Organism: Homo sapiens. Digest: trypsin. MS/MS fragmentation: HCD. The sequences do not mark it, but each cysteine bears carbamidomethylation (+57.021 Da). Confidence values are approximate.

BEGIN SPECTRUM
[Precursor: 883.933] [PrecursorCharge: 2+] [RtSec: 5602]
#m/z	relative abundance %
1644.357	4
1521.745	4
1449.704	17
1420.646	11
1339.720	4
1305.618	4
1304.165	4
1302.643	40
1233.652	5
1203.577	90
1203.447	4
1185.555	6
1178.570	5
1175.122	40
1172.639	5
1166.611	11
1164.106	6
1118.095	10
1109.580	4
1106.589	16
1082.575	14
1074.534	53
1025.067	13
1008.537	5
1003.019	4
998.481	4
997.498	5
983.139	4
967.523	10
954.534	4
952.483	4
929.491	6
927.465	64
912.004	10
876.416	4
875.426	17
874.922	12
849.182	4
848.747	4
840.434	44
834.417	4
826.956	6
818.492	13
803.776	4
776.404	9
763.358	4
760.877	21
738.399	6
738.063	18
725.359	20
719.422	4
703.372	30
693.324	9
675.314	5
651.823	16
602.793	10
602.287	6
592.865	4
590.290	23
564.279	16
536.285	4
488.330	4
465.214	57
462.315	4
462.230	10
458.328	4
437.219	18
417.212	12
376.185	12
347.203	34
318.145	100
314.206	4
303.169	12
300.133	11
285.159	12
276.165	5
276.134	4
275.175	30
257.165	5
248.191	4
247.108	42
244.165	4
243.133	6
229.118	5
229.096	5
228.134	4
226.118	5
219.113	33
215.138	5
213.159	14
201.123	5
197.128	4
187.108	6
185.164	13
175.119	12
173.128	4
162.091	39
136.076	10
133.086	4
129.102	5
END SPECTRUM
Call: [+42.0106]-GFAFVEFSHLQDATR
Confidence: 0.99
Calculated mass: 1765.8424 Da; Share of listed intensity explained: 63%; Bonds covered: 14 of 14; Protein's organism: Homo sapiens; Neutral mass: 1765.851 Da
Peak assignments: 175.119 y1; 201.123 int VE-CO; 219.113 a2; 229.096 b2-H2O; 229.118 int VE; 247.108 b2; 276.165 y2; 300.133 b3-H2O; 318.145 b3; 347.203 y3; 376.185 int FVE; 437.219 a4; 462.230 y4; 465.214 b4; 536.285 a5; 564.279 b5; 590.290 y5; 602.287 y10^2; 651.823 y11^2; 675.314 b6-H2O; 693.324 b6; 703.372 y6; 725.359 y12^2; 760.877 y13^2; 834.417 y14^2; 840.434 y7; 874.922 precursor-H2O^2; 875.426 precursor-NH3^2; 927.465 y8; 1074.534 y9; 1185.555 y10-H2O; 1203.577 y10; 1302.643 y11; 1305.618 b11; 1420.646 b12; 1449.704 y12